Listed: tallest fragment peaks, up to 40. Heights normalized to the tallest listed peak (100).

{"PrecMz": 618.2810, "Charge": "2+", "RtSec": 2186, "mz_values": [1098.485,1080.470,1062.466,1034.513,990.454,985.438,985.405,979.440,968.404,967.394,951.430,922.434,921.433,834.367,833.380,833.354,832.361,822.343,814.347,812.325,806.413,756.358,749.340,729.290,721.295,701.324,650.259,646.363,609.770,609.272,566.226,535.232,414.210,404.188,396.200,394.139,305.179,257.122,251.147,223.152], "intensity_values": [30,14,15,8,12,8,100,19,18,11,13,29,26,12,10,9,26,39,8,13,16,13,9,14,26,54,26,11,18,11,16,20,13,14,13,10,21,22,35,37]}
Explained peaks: 223.152 a2, 251.147 b2, 257.122 y2, 394.139 int. DMF, 396.200 b3-H2O, 404.188 y3, 414.210 b3, 535.232 y4, 609.272 parent-H2O^2+, 609.770 parent-NH3^2+, 650.259 y5, 701.324 b6, 721.295 y6, 814.347 b7-H2O, 822.343 y7, 832.361 b7, 951.430 a8, 967.394 y8-H2O, 979.440 b8, 985.405 y8, 1062.466 b9-H2O, 1080.470 b9, 1098.485 y9
Peptide: HLYTADMFTH [99%]
Chemical formula: C56H78N14O16S; Calculated mass: 1234.5441 Da; Explained intensity: 70%; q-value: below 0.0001; Organism: Homo sapiens; Measured neutral mass: 1234.547 Da; Residues whose order the peaks leave open: none

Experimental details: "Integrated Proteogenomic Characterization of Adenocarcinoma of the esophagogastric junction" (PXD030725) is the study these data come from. organism=Homo sapiens. Recorded for this sample: material: esophagogastric junction tissue. Proteolysis: trypsin. Instrument | autoflex.